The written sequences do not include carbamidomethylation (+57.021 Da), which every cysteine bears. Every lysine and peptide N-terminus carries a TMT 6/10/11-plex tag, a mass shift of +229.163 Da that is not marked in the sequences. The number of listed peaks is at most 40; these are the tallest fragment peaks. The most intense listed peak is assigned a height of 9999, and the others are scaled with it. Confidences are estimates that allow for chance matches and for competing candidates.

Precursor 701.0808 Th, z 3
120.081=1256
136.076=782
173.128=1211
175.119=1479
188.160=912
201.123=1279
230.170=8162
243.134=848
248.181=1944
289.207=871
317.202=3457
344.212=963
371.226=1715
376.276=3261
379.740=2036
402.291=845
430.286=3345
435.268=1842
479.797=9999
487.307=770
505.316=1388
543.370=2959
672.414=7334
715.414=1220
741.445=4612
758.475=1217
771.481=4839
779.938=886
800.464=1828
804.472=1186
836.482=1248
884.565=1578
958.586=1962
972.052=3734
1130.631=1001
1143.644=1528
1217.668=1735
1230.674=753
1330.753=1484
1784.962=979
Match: SLLEVLSGDSLPREK
Est. probability: 99%
Other possibilities: -
Elemental formula: C87[13C]8H163N21[15N]2O29
Calculated monoisotopic mass: 2100.2196 Da
Mass error: +0.5 ppm
Intensity explained: 81%
Bonds covered: 12 of 14
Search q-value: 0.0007
Source protein: Plectin (PLEC, Q15149)
Position in protein: 215-229
Cleavage: one end was not made by the enzyme
Labelled peaks: 173.128 is int LS-CO, 201.123 is int LS, 230.170 is intact tag, 243.134 is int LE, 289.207 is a1, 317.202 is b1, 371.226 is y4-NH3++, 376.276 is y1, 379.740 is y4++, 402.291 is a2, 430.286 is b2, 479.797 is y6++, 487.307 is y2-H2O, 505.316 is y2, 543.370 is b3, 672.414 is b4, 715.414 is y11++, 741.445 is y4-NH3, 758.475 is y4, 771.481 is b5, 779.938 is y12++, 836.482 is y13++, 884.565 is b6, 958.586 is y6, 1130.631 is y8, 1143.644 is b9, 1217.668 is y9, 1230.674 is b10, 1330.753 is y10

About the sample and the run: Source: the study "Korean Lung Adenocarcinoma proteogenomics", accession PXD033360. The sample was obtained from Homo sapiens. The proteins were cleaved with trypsin. MS2 spectra: HCD, acquired on Q Exactive.